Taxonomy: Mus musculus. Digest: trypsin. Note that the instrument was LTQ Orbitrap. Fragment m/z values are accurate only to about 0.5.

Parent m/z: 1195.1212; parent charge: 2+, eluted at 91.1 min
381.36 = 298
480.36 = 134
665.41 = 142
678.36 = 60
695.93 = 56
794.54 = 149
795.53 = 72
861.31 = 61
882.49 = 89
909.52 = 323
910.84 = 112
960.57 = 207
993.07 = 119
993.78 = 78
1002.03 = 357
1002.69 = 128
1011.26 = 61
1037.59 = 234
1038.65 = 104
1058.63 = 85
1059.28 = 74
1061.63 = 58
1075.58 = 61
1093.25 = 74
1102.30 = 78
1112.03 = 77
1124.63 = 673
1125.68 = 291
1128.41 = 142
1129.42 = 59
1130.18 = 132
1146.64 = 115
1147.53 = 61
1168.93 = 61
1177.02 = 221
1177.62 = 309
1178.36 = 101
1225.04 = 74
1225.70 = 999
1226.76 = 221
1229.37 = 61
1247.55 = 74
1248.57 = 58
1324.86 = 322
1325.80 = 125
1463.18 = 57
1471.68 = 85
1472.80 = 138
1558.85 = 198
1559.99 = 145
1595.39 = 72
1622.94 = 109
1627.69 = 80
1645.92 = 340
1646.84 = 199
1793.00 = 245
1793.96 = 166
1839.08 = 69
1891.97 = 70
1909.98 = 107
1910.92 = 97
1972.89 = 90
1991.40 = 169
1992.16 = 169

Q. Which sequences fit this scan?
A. SVSLPIFSSFVTSQDENAVSLR[Label:13C(6)] - confident, 99%

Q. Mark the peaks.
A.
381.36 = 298 y3+
480.36 = 134 y4+
665.41 = 142 y6+
678.36 = 60 ?
695.93 = 56 ?
794.54 = 149 y7+
795.53 = 72 y7+ 13C
861.31 = 61 ?
882.49 = 89 ?
909.52 = 323 y8+
910.84 = 112 ?
960.57 = 207 ?
993.07 = 119 y18-H2O++
993.78 = 78 ?
1002.03 = 357 y18++
1002.69 = 128 ?
1011.26 = 61 ?
1037.59 = 234 y9+
1038.65 = 104 y9+ 13C
1058.63 = 85 y19++
1059.28 = 74 ?
1061.63 = 58 ?
1075.58 = 61 ?
1093.25 = 74 y20-H2O++
1102.30 = 78 y20++
1112.03 = 77 ?
1124.63 = 673 y10+
1125.68 = 291 y10+ 13C
1128.41 = 142 ?
1129.42 = 59 ?
1130.18 = 132 ?
1146.64 = 115 b11-H2O+
1147.53 = 61 b11-H2O+ 13C
1168.93 = 61 ?
1177.02 = 221 ?
1177.62 = 309 ?
1178.36 = 101 ?
1225.04 = 74 ?
1225.70 = 999 y11+
1226.76 = 221 y11+ 13C
1229.37 = 61 ?
1247.55 = 74 ?
1248.57 = 58 ?
1324.86 = 322 y12+
1325.80 = 125 y12+ 13C
1463.18 = 57 ?
1471.68 = 85 y13+
1472.80 = 138 ?
1558.85 = 198 y14+
1559.99 = 145 y14+ 13C
1595.39 = 72 ?
1622.94 = 109 ?
1627.69 = 80 ?
1645.92 = 340 y15+
1646.84 = 199 y15+ 13C
1793.00 = 245 y16+
1793.96 = 166 y16+ 13C
1839.08 = 69 b17+
1891.97 = 70 b18-H2O+
1909.98 = 107 b18+
1910.92 = 97 b18+ 13C
1972.89 = 90 ?
1991.40 = 169 ?
1992.16 = 169 ?